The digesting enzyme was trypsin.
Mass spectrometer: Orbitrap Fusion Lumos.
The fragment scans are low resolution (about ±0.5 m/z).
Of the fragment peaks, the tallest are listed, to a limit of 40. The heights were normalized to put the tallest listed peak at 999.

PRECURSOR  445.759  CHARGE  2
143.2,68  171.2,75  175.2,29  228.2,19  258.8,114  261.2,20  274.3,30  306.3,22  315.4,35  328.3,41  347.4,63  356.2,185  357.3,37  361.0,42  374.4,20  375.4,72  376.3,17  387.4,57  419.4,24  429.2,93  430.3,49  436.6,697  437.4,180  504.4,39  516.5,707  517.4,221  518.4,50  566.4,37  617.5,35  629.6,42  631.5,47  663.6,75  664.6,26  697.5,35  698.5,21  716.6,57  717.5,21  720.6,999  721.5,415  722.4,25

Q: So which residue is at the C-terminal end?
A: Arginine, R.

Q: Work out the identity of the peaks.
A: {"175.2": "y1 +R", "274.3": "y2 +V", "387.4": "y3 +I", "516.5": "y4 +E", "258.8": "y4++", "663.6": "y5 +F", "720.6": "y6 +G", "361.0": "y6++", "171.2": "b2 +GI", "228.2": "b3 +G", "375.4": "b4 +F", "504.4": "b5 +E", "617.5": "b6 +I", "716.6": "b7 +V", "143.2": "a2", "347.4": "a4", "436.6": "precursor-H2O++", "376.3": "b4 isotope", "517.4": "y4 isotope", "664.6": "y5 isotope", "717.5": "b7 isotope", "721.5": "y6 isotope"}

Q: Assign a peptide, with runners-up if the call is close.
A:
1) GIGFEIVR (firm, 99%)

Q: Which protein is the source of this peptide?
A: (+)-neomenthol dehydrogenase (SELMODRAFT_117556, D8SIE0), residues 17 to 24 (shared; other genes: 2).

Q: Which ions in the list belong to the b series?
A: b2, b3, b4, b5, b6 and b7.